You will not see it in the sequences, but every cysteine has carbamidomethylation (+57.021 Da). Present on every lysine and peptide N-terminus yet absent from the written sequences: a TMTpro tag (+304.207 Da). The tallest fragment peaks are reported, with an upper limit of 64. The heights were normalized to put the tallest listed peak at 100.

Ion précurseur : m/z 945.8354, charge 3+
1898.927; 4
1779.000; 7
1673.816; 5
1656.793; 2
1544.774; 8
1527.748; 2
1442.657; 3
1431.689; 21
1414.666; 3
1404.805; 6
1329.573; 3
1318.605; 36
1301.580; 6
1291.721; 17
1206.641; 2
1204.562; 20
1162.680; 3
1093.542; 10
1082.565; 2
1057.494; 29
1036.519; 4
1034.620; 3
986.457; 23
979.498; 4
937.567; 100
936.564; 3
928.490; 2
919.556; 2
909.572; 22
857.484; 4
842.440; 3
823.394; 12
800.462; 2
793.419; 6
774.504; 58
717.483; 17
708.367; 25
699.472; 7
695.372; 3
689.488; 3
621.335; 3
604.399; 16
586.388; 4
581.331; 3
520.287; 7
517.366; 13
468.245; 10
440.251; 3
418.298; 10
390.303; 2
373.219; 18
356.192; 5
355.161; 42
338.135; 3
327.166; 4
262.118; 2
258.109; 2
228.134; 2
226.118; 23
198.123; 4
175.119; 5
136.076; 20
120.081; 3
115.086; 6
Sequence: LVSIGYPQELLNFAYDSTFPTR
Est. probability: 99%
Modified residues: only the fixed ones
Calculated monoisotopic mass: 2834.4815 Da
Precursor error: +1.0 ppm
Explained intensity: 91%
Backbone bonds with an ion: 20 of 21
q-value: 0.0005
Protein match: Cytosolic purine 5'-nucleotidase (Nt5c2, D3ZMY7)
Protein positions: 77-98
Observed mass: 2834.484 Da
Residues whose order the peaks leave open: P20-T21
Assigned peaks: 120.081 = F immonium, 136.076 = Y immonium, 175.119 = y1+, 198.123 = internal PQ-CO, 226.118 = internal PQ, 228.134 = internal LN, 258.109 = internal QE, 262.118 = internal NF, 355.161 = internal PQE, 356.192 = y3-NH3+, 373.219 = y3+, 390.303 = a1+, 418.298 = b1+, 468.245 = internal PQEL, 517.366 = b2+, 520.287 = y4+, 581.331 = internal PQELL, 586.388 = b3-H2O+, 604.399 = b3+, 621.335 = y5+, 689.488 = a4+, 695.372 = internal PQELLN, 699.472 = b4-H2O+, 708.367 = y6+, 717.483 = b4+, 774.504 = b5+, 823.394 = y7+, 909.572 = a6+, 919.556 = b6-H2O+, 937.567 = b6+, 986.457 = y8+, 1034.620 = b7+, 1057.494 = y9+, 1162.680 = b8+, 1204.562 = y10+, 1291.721 = b9+, 1301.580 = y11-NH3+, 1318.605 = y11+, 1404.805 = b10+, 1414.666 = y12-NH3+, 1431.689 = y12+, 1527.748 = y13-NH3+, 1544.774 = y13+, 1656.793 = y14-NH3+, 1673.816 = y14+, 1779.000 = b13+, 1898.927 = y16+

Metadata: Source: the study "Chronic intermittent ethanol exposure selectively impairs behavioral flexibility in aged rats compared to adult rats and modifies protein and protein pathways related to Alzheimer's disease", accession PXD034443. The sample derives from Rattus norvegicus. Recorded for this sample: material: hippocampus; time: aged (70 weeks old at start); tmt mix: ethanol gavage and water gavage rats; fraction: 5. The proteins had been digested by trypsin. Analysis was carried out on Q Exactive HF.